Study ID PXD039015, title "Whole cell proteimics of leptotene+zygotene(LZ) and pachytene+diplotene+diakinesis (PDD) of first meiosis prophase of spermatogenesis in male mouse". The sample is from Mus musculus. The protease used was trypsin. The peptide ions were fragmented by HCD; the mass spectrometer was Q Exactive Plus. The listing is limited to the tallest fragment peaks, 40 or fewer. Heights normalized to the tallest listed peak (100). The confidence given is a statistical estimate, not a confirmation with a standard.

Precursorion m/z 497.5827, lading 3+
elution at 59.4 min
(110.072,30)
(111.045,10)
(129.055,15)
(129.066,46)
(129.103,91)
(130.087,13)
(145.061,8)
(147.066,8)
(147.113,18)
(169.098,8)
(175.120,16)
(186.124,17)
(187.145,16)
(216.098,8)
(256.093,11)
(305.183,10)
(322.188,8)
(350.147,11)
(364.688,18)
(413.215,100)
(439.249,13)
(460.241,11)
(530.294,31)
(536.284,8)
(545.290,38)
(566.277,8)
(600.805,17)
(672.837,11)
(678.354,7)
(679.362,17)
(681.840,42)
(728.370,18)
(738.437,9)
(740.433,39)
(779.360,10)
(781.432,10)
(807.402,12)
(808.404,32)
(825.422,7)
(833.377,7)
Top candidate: GAGSEPDHPLPQGTK (0.99)
Modifications: none; Calculated mass: 1489.7161 Da; Mass error: +6.8 ppm; Share of listed intensity explained: 53%; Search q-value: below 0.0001; Source protein: DNA replication complex GINS protein PSF3 (Gins3, Q9CY94); Position in protein: 51-65; Taxon: Mus musculus; Observed mass: 1489.726 Da
Peaks accounted for: y1 at 147.113; y3 at 305.183; y5 at 530.294; y7 at 740.433; y8 2+ at 439.249; y10 2+ at 545.290; y13 2+ at 681.840; b2 at 129.066; y1-H2O at 129.103; y1-NH3 at 130.087; y10-H2O 2+ at 536.284; y11-H2O 2+ at 600.805; y13-H2O 2+ at 672.837; internal AGS at 216.098; internal PDH at 350.147; immonium H at 110.072